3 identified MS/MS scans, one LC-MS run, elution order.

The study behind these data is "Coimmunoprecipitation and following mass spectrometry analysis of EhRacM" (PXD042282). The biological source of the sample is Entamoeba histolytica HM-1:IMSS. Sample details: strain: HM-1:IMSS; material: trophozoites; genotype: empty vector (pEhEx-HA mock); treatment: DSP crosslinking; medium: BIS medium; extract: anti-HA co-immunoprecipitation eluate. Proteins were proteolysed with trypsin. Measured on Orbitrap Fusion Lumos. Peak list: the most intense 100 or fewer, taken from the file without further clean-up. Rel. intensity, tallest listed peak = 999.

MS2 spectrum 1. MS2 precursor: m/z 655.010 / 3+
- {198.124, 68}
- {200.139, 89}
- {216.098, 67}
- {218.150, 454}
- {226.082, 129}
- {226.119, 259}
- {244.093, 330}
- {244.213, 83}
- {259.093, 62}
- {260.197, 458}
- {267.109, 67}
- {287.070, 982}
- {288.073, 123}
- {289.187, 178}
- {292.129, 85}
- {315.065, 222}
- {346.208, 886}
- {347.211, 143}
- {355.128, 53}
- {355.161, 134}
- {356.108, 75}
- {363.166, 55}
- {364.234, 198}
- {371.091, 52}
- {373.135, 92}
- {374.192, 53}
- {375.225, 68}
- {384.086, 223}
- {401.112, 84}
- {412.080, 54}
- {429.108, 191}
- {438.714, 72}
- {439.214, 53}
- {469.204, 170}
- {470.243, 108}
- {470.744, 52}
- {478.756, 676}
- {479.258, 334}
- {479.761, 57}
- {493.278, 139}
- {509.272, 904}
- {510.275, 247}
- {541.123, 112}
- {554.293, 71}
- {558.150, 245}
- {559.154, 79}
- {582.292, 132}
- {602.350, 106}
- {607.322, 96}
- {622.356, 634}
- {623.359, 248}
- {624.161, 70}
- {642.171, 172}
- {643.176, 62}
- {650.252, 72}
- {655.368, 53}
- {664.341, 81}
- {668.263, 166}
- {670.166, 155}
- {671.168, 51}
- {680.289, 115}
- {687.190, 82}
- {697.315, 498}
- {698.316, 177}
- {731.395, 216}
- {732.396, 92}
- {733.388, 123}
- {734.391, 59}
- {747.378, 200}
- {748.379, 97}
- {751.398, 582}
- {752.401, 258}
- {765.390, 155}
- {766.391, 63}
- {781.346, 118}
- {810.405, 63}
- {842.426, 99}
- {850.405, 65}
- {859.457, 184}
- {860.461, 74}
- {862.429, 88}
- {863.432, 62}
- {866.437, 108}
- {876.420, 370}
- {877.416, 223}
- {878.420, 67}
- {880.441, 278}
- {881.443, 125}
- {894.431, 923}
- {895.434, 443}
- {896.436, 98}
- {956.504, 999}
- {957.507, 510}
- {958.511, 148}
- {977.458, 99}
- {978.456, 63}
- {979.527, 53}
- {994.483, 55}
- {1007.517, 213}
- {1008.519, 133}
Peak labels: [(956.504, "y8"), (894.431, "b8"), (478.756, "y8++"), (957.507, "y8 iso1"), (697.315, "internal-PQENID"), (260.197, "y2"), (895.434, "b8 iso1"), (876.420, "b8-H2O"), (479.258, "y8++ iso1"), (877.416, "b8-H2O iso1"), (731.395, "y6"), (1007.517, "b9"), (747.378, "b7-H2O"), (364.234, "b3"), (859.457, "y7"), (698.316, "internal-PQENID iso1"), (469.204, "internal-PQEN"), (765.390, "b7"), (958.511, "y8 iso2"), (493.278, "b4"), (355.161, "internal-PQE"), (1008.519, "b9 iso1"), (582.292, "internal-PQENI"), (866.437, "a8"), (470.243, "y8-NH3++"), (602.350, "y5"), (842.426, "y7-NH3"), (896.436, "b8 iso2"), (748.379, "b7-H2O iso1"), (607.322, "b5"), (732.396, "y6 iso1"), (664.341, "b6"), (860.461, "y7 iso1"), (438.714, "b8-H2O++"), (375.225, "y3"), (878.420, "b8-H2O iso2"), (766.391, "b7 iso1"), (479.761, "y8++ iso2"), (979.527, "a9"), (439.214, "b8-H2O++ iso1"), (374.192, "b7-H2O++"), (470.744, "y8-NH3++ iso1")]
ID: IIHENGTEIPQENIDIK
Confidence: 0.99
Other contenders: none
Chemical formula: C85H139N23O30; Theoretical neutral mass: 1962.0058 Da; Order not shown by the fragments: I1-H3, N13-I14, I16-K17

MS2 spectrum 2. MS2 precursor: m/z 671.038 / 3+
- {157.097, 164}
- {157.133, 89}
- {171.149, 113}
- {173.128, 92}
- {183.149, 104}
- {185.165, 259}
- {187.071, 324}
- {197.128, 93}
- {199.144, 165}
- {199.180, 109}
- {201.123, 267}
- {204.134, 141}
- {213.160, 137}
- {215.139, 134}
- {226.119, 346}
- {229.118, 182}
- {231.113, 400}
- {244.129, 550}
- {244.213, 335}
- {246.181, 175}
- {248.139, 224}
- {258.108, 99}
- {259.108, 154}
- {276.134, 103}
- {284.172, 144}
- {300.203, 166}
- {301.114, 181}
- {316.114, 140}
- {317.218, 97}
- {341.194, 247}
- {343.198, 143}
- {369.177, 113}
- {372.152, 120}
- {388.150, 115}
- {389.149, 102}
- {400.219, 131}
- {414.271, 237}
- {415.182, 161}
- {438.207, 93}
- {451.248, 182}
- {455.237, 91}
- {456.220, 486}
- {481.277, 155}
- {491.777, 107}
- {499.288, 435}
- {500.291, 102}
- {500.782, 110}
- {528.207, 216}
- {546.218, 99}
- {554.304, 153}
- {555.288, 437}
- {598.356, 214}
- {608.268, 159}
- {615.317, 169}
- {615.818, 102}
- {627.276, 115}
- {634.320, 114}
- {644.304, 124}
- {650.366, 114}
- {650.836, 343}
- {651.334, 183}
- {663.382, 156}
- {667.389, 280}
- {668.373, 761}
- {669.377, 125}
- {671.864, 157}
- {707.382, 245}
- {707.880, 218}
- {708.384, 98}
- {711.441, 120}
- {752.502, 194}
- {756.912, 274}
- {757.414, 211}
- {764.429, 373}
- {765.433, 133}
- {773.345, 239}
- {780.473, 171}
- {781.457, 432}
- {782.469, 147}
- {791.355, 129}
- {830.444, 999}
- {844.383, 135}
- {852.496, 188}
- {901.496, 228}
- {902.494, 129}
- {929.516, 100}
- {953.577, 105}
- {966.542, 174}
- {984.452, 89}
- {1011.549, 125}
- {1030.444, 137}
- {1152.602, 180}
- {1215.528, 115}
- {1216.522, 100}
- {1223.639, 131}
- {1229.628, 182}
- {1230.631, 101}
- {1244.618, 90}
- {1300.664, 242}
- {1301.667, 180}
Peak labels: [(244.129, "a3"), (499.288, "b5"), (764.429, "y7"), (650.836, "y13++"), (756.912, "y15++"), (707.382, "y14++"), (1300.664, "y13"), (901.496, "y8"), (707.880, "y14++ iso1"), (598.356, "b6"), (757.414, "y15++ iso1"), (651.334, "y13++ iso1"), (451.248, "y8++"), (1229.628, "y12"), (301.114, "internal-AGGD"), (1301.667, "y13 iso1"), (246.181, "y2"), (615.317, "y12++"), (157.097, "b2"), (663.382, "y6"), (481.277, "b5-H2O"), (343.198, "internal-VDK"), (765.433, "y7 iso1"), (400.219, "b4"), (902.494, "y8 iso1"), (1011.549, "b11"), (711.441, "b7"), (500.782, "y9++"), (491.777, "y9-H2O++"), (500.291, "b5 iso1"), (615.818, "y12++ iso1"), (1230.631, "y12 iso1"), (708.384, "y14++ iso2"), (317.218, "y3")]
ID: GVDKVVIAGGDVHTFAQAVK
Confidence: 0.99
Other contenders: none
Chemical formula: C90H147N25O27; Theoretical neutral mass: 2010.0898 Da; Order not shown by the fragments: G1-V2, D3-K4, G9-D11, F15-Q17, V19-K20

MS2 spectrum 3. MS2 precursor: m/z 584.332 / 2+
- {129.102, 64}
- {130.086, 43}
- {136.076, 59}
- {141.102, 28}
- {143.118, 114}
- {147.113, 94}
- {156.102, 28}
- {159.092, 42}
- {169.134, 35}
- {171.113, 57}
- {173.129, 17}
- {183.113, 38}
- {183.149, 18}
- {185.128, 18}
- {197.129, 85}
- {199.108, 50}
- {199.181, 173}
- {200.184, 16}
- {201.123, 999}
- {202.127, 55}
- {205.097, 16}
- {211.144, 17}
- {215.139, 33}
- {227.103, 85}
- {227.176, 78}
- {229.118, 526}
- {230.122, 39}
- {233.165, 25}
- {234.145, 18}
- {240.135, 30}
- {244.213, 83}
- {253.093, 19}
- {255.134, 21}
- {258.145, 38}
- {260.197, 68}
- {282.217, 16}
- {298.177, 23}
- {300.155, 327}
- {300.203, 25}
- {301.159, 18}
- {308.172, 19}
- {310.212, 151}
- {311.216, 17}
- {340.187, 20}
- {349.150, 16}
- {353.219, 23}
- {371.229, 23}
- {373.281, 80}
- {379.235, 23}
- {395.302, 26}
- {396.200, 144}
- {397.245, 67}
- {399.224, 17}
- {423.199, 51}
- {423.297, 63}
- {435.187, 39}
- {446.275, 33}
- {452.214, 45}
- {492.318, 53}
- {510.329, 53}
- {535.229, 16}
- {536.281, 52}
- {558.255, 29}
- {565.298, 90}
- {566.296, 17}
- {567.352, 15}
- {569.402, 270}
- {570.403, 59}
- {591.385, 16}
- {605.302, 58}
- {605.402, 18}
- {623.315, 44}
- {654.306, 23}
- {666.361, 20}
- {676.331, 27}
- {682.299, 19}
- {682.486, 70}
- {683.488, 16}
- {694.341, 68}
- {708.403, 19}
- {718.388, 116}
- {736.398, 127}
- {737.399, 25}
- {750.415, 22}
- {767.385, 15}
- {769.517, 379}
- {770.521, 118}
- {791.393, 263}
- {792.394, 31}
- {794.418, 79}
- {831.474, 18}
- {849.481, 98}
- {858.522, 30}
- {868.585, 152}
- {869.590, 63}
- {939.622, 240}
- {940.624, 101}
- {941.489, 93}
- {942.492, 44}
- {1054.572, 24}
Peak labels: [(199.181, "a2"), (147.113, "y1"), (941.489, "y8"), (794.418, "y7"), (227.176, "b2"), (260.197, "y2"), (129.102, "y1-H2O"), (136.076, "immonium Y"), (942.492, "y8 iso1"), (130.086, "y1-NH3"), (159.092, "immonium W"), (446.275, "y3"), (1054.572, "y9"), (666.361, "y5"), (200.184, "a2 iso1")]
ID: ILFGAGYWIK
Confidence: 0.90
Other contenders: none
Chemical formula: C60H86N12O12; Theoretical neutral mass: 1166.6488 Da; Order not shown by the fragments: G4-A5, G6-Y7
Likely also present: DIAVSLPVIIK, charge 2, m/z 584.37; its peaks: b2 229.118, b3 300.155, y3 373.281, b4 399.224, y5 569.402, y6 682.486, y7 769.517, y8 868.585, y9 939.622